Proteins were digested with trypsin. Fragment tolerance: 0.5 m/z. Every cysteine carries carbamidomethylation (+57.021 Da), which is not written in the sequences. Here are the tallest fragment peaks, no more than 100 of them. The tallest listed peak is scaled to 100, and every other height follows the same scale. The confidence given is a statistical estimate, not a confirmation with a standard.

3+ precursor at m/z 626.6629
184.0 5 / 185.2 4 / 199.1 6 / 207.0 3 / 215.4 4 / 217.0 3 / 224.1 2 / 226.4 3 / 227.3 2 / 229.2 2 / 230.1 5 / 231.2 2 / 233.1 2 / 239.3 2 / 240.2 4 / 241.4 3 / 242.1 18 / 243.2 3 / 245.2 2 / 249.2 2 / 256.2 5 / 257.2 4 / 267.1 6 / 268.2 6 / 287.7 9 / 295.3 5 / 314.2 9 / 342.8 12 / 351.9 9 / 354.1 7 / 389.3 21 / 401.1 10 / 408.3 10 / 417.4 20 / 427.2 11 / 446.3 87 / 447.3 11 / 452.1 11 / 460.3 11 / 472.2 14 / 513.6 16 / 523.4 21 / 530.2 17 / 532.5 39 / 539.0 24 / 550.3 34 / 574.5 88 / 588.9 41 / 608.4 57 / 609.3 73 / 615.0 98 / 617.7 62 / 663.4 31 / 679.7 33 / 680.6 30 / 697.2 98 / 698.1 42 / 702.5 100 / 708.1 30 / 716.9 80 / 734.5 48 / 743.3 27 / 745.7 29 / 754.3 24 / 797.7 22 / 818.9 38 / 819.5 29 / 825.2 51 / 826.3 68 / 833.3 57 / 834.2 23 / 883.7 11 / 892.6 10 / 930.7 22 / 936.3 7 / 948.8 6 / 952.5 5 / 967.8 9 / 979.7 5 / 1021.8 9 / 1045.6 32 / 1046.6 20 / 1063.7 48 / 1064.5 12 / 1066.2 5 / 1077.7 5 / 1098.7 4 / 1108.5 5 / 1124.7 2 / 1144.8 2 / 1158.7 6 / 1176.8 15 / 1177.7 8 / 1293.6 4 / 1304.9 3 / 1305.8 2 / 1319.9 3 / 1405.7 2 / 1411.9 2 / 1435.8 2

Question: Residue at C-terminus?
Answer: Arginine, i.e. R.

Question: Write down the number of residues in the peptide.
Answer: The peptide has 17 residues.

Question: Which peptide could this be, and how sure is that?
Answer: EHGILIAVDDIQQGFGR[Label:13C(6)15N(4)], probability 0.99

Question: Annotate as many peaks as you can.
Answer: 239.3 is a2; 242.1 is y2; 249.2 is b2-H2O; 267.1 is b2; 287.7 is y5^2+; 351.9 is y6^2+; 389.3 is y3; 408.3 is y7^2+ or b8-H2O^2+; 417.4 is b8^2+; 446.3 is y4; 447.3 is y4 M+1; 523.4 is y9^2+ or b10-H2O^2+; 532.5 is b10^2+; 550.3 is b5; 574.5 is y5; 588.9 is b11^2+; 608.4 is y11^2+; 663.4 is b6; 702.5 is y6; 708.1 is b13-H2O^2+; 716.9 is b13^2+; 734.5 is b7; 745.7 is b14^2+; 797.7 is y15-H2O^2+ or y7-H2O; 818.9 is b15^2+; 930.7 is y8 or b9-H2O; 948.8 is b9; 1045.6 is y9; 1046.6 is y9 M+1; 1063.7 is b10; 1064.5 is b10 M+1; 1144.8 is y10; 1158.7 is b11-H2O; 1176.8 is b11; 1177.7 is b11 M+1; 1304.9 is b12; 1305.8 is b12 M+1

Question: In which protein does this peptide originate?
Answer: (S)-3-amino-2-methylpropionate transaminase (NWMN_2501, A0A0H3KF96), residues 251 to 267.

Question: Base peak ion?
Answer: The ion at m/z 702.5 is y6, corresponding to the last 6 residues (QQGFGR), charge 1+.

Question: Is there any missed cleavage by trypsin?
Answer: No missed sites.